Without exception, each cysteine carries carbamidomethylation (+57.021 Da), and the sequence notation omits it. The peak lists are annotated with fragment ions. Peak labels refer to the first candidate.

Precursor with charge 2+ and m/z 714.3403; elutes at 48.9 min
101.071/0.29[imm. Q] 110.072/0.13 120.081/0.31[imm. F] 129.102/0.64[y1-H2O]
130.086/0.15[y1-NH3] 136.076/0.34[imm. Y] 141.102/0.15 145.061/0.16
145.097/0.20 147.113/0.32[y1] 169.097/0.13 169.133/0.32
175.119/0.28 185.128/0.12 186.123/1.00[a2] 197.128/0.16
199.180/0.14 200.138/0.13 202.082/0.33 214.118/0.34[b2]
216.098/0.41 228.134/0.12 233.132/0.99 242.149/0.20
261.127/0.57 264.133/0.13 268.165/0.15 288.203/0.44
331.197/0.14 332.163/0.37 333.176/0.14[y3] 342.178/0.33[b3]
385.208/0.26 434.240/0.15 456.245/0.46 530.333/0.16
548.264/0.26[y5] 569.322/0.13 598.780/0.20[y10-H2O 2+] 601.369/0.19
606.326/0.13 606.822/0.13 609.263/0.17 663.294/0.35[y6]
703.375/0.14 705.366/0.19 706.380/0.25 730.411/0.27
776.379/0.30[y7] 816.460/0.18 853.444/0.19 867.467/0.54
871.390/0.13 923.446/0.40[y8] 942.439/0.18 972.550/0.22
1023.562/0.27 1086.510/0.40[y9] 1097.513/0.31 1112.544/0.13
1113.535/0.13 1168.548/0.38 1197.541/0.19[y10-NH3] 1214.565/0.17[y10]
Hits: {"NVQYFIDSQGEK": "very likely"}
Elemental formula: C63H94N16O22 | Calculated monoisotopic mass: 1426.6729 Da | Intensity explained: 36% | Order not fixed by the main ion series: N1-V2, S8-Q9, G10-E11

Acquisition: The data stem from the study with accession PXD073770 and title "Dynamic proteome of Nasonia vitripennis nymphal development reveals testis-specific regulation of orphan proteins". Species sampled: Nasonia vitripennis. Protein digestion was performed with trypsin. Spectra were acquired on Q Exactive HF.